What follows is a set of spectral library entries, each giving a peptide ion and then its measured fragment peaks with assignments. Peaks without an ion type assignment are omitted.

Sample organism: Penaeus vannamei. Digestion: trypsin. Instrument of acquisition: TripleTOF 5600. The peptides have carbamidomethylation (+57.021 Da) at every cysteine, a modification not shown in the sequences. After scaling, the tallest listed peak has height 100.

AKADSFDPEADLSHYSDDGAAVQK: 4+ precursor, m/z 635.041
110.072	25	H immonium
120.080	32	F immonium
136.075	17	Y immonium
200.140	16	b2
228.137	17	int(VQ)
258.142	39	y2-NH3
374.239	28	y3
573.338	27	y6
601.614	36	y17+++
602.282	18	b6-H2O
620.300	17	b6
639.290	17	y12++
688.375	20	y7
735.335	100	b7
788.875	35	y15++
853.376	19	y16++
890.432	42	y9
961.439	20	b9
1053.466	29	y10
1505.673	42	y14
Chance of being right: 99%

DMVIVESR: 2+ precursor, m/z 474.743
158.094	1	y1-NH3
213.161	6	int(VI)
219.081	39	a2
229.066	2	b2-H2O
245.125	2	y2-NH3
247.077	44	b2
262.152	16	y2
328.132	1	b3-H2O
346.143	19	b3
391.190	10	y3
459.235	4	b4
490.260	50	y4
585.328	2	y5-H2O
586.318	1	y5-NH3
603.344	100	y5
702.411	61	y6
833.444	1	y7
Chance of being right: 99%

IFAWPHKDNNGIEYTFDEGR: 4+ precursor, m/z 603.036
120.082	28	F immonium
136.077	19	Y immonium
159.093	11	W immonium
230.130	7	int(AW-CO)
232.141	15	y2
233.167	34	a2
235.119	7	int(PH)
258.125	9	int(AW)
261.161	30	b2
265.120	6	int(YT)
332.198	23	b3
361.183	44	y3
405.193	4	int(FAW)
476.211	82	y4
490.282	8	a4
518.278	7	b4
623.281	100	y5
706.313	5	y6-H2O
724.331	50	y6
869.382	5	y7-H2O
887.388	34	y7
998.413	9	y8-H2O
1016.425	25	y8
1263.593	4	b11-NH3
1280.615	11	b11
1365.703	7	a12
1393.696	5	b12
1522.741	22	b13
1685.808	8	b14
1768.823	9	b15-H2O
1873.862	6	y16-H2O
Chance of being right: 99%

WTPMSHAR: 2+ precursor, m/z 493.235
159.093	5	W immonium
260.141	9	a2
288.134	17	b2
383.215	3	y3
470.254	7	y4
484.224	5	precursor-H2O++
484.723	10	precursor-NH3++
601.293	8	y5
698.341	100	y6
799.386	4	y7
Chance of being right: 99%

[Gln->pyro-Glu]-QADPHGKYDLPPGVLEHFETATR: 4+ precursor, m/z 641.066
110.071	8	H immonium
155.081	8	a2
254.151	14	int(PGV)
431.218	7	y7++
448.252	12	y4
504.217	10	a5
532.218	18	b5
577.291	28	y5
589.233	5	b6
593.330	8	int(PPGVLE)
633.337	5	int(PGVLEH)
717.329	8	b7
724.362	36	y6
861.424	22	y7
990.452	19	y8
995.413	8	b9
1080.512	16	a10
1103.555	13	y9
1108.515	10	b10
1177.562	12	a11
1205.560	7	b11
1259.646	12	y11
1356.696	100	y12
1453.739	79	y13
2561.236	51	precursor
Chance of being right: 99%